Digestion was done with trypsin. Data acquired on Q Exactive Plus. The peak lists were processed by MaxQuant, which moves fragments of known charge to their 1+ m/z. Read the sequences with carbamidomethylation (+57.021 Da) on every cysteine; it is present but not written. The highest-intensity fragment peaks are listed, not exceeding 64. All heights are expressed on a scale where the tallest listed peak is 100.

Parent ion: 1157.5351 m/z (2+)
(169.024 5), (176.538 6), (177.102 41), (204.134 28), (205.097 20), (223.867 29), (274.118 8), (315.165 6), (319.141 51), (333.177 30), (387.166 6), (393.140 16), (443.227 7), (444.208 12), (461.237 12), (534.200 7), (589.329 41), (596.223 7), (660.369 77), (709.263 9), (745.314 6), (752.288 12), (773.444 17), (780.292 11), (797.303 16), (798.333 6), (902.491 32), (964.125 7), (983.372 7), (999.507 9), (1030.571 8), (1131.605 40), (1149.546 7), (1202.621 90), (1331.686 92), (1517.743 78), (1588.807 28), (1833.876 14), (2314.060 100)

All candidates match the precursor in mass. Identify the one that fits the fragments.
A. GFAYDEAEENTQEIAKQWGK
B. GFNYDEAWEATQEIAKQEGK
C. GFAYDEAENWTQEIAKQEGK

Candidate B, GFNYDEAWEATQEIAKQEGK.

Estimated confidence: secure, 99%
Interpreted peaks: 177.102 is a2, 204.134 is y2, 205.097 is b2, 315.165 is y3-H2O, 319.141 is b3, 333.177 is y3, 387.166 is EAW internal, 393.140 is NYD internal, 443.227 is y4-H2O, 444.208 is y4-NH3, 461.237 is y4, 589.329 is y5, 660.369 is y6, 773.444 is y7, 780.292 is b7-NH3, 797.303 is b7, 902.491 is y8, 983.372 is b8, 1030.571 is y9, 1131.605 is y10, 1202.621 is y11, 1331.686 is y12, 1517.743 is y13, 1588.807 is y14, 2314.060 is p